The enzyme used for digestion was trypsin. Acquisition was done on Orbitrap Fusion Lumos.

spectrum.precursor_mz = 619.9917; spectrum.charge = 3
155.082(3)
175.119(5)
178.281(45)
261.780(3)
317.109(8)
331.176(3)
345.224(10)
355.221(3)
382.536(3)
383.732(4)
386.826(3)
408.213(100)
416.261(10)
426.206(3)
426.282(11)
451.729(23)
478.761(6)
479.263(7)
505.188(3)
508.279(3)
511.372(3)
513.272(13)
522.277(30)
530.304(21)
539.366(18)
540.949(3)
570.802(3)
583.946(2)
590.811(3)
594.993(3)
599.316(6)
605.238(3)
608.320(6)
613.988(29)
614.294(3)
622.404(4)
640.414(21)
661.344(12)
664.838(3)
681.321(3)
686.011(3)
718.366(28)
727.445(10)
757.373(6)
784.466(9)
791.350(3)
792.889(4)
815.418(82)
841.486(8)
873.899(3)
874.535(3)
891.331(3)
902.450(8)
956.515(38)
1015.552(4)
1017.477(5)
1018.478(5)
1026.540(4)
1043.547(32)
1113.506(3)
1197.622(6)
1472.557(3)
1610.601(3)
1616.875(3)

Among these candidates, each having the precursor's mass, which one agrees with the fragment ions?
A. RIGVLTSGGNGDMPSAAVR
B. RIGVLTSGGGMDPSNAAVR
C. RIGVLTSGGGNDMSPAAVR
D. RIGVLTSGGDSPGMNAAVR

Option D. b and y ions matched to peaks: 12 for A, 14 for B, 12 for C and 28 for D.

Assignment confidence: high
Marked peaks: y8++ 408.21, y8+ 815.42, b10+ 956.52, b11+ 1043.55, b11++ 522.28, p-H2O+++ 613.99, y7+ 718.37, y9++ 451.73, y5+ 530.30, b6+ 640.41, b5+ 539.37, y5-NH3+ 513.27, y6+ 661.34, b4+ 426.28, y4+ 416.26, y3+ 345.22, b7+ 727.45, b8+ 784.47, b9+ 841.49, int SGGD 317.11, y9+ 902.45, b10++ 13C 479.26, b13++ 599.32, b16++ 757.37, b10++ 478.76, b13+ 1197.62, y1+ 175.12, y10+ 13C 1018.48, y10+ 1017.48, b6-H2O+ 622.40, a11+ 1015.55, b8-H2O++ 383.73, b17++ 792.89, b7-H2O++ 355.22, int PG 155.08, y12-H2O+ 1113.51, b14++ 664.84, a5+ 511.37, b12++ 570.80, y6++ 331.18